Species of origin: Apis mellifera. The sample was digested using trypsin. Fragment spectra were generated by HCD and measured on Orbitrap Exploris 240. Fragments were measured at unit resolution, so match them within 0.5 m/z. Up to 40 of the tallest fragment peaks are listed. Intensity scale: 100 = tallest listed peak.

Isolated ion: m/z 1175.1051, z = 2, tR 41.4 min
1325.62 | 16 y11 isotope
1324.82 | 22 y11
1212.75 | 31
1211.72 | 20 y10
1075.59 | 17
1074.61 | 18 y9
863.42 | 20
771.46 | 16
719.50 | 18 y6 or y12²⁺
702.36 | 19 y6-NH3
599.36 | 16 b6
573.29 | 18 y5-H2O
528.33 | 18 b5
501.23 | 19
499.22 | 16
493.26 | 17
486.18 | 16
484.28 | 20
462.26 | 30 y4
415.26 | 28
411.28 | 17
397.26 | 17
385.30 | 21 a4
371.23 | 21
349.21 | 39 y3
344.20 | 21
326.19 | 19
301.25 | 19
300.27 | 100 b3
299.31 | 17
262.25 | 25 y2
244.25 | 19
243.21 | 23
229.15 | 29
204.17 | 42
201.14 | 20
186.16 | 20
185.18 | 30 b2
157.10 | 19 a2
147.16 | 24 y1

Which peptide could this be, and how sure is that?
IADLDAQNAILHNQIQELSDK
Reliability: near certain
Runners-up: nothing close

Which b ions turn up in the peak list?
b2, b3, b5 and b6.

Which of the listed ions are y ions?
y1, y2, y3, y4, y9, y10 and y11.

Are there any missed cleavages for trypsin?
Missed cleavages: none.

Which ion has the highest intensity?
The peak at m/z 300.27 belongs to b3, i.e. the first 3 residues (IAD), charge 1+.